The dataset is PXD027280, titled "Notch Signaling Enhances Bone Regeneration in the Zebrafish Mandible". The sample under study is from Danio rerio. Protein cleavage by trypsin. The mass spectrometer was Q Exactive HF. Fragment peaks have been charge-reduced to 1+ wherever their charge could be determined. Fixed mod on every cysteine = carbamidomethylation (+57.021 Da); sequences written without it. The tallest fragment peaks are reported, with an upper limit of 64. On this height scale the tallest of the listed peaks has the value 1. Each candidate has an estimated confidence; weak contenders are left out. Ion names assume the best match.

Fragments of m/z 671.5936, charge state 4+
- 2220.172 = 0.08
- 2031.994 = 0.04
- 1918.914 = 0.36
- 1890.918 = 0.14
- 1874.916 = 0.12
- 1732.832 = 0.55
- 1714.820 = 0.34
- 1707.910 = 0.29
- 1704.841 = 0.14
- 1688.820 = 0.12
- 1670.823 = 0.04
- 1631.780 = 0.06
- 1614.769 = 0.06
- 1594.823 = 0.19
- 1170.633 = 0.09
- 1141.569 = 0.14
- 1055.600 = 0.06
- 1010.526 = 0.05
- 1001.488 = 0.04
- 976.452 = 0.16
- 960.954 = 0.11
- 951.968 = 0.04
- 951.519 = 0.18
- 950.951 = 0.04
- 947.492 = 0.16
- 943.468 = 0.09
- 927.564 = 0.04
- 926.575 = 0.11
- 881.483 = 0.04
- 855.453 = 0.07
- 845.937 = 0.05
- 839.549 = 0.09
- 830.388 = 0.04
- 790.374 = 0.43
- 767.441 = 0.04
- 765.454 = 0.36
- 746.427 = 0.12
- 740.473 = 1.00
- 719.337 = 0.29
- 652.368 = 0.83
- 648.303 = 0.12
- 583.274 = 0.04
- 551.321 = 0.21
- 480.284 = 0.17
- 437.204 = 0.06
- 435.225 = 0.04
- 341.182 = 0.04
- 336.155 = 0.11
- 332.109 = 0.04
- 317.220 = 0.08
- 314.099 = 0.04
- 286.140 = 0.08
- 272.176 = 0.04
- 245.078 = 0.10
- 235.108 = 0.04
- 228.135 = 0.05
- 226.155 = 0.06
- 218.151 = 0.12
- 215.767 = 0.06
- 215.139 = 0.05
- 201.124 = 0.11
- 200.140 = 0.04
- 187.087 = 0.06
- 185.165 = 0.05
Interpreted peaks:
y6+: 652.368
b16+: 1732.832
b8+: 790.374
b17+: 1918.914
y7+: 765.454
b16-H2O+: 1714.820
b7+: 719.337
y15+: 1707.910
y5+: 551.321
y14+: 1594.823
y4+: 480.284
y16++: 947.492
b9+: 976.452
a17+: 1890.918
a16+: 1704.841
b6+: 648.303
y2+: 218.151
int. TAY: 336.155
y2-NH3+: 201.124
y3+: 317.220
b15+: 1631.780
b15-NH3+: 1614.769
b2+: 226.155
int. LT: 215.139
y15-NH3++: 845.937
int. YA: 235.108
b18+: 2031.994
int. TAYV: 435.225
y2-H2O+: 200.140
b3+: 341.182
b17-H2O++: 950.951
Best hit: KPDGSYAAWIDRPSSTWLTAYVAK
Estimated probability: 99%
PTMs: none | Chemical formula: C124H183N31O36 | Intensity explained: 63% | Cleavages seen: 15 of 23 | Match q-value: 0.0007 | From protein: Complement C3a.1 precursor (c3a.1, A0A8M1P7C1) | Observed mass: 2682.345 Da | Residues the ladder does not order: K1-P2, G4-Y6, D11-S15, A23-K24